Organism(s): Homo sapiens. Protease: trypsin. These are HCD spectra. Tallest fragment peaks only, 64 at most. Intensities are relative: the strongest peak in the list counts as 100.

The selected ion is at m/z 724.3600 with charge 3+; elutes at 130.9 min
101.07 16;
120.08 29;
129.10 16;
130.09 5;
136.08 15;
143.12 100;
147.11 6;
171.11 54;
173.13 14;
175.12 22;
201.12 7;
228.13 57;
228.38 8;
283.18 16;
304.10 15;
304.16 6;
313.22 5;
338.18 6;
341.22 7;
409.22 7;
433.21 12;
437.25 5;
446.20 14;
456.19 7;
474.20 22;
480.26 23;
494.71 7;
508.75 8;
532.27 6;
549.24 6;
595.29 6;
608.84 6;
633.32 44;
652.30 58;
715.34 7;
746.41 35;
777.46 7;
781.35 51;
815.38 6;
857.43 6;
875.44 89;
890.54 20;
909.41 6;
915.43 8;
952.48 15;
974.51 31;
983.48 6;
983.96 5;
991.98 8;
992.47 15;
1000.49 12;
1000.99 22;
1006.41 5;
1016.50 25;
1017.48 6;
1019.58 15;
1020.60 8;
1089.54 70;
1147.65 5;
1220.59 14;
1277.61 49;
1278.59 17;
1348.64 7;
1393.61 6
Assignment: AVGLISHVLEQNQEGDAAYR via the M+1 peak - 90%
PTMs: none; Theoretical neutral mass: 2169.0814 Da; Intensity explained: 49%; Cleavages seen: 16 of 19; Source protein: Methylglutaconyl-CoA hydratase, mitochondrial (AUH, Q13825)
What each peak is: 101.07 is imm. Q | 136.08 is imm. Y | 143.12 is a2 | 171.11 is b2 | 173.13 is int. IS-CO | 175.12 is y1 | 201.12 is int. IS | 228.13 is b3 | 313.22 is a4 | 338.18 is y2 | 341.22 is b4 | 409.22 is y3 | 446.20 is y8-H2O^2 | 480.26 is y4 | 595.29 is y5 | 652.30 is y6 | 777.46 is b8 | 781.35 is y7 | 815.38 is y14^2 | 890.54 is b9 | 909.41 is y8 | 915.43 is y16^2 | 991.98 is y18-NH3^2 | 992.47 is y18-NH3^2+i | 1000.49 is y18^2 | 1000.99 is y18^2+i | 1006.41 is y9-NH3 | 1019.58 is b10 | 1147.65 is b11 | 1393.61 is y12